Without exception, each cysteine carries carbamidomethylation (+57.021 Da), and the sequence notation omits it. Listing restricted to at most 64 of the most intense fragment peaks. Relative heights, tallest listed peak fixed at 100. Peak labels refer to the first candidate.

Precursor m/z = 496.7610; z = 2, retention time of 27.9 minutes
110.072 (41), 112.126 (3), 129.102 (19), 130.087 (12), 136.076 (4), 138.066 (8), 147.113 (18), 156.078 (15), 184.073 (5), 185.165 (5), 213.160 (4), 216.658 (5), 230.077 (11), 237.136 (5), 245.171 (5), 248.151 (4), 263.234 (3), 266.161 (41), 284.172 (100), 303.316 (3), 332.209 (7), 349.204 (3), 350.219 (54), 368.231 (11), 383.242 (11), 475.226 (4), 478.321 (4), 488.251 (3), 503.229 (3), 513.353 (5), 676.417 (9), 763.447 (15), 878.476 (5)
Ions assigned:
  147.113 y1
  513.353 y4
  676.417 y5
  763.447 y6
  878.476 y7
  230.077 b2
  129.102 y1-18
  130.087 y1-17
  488.251 p-17^2
  136.076 imm(Y)
Candidates:
1. NDSYRPIK - firm, 99%
PTMs: none
Precursor mass error: -1.3 ppm
Intensity explained: 23%
Cleavages seen: 5 of 7
Measured neutral mass: 991.507 Da
Stretches of unproven order: R5-I7

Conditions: Proteolysis: trypsin. Fragmentation type: HCD.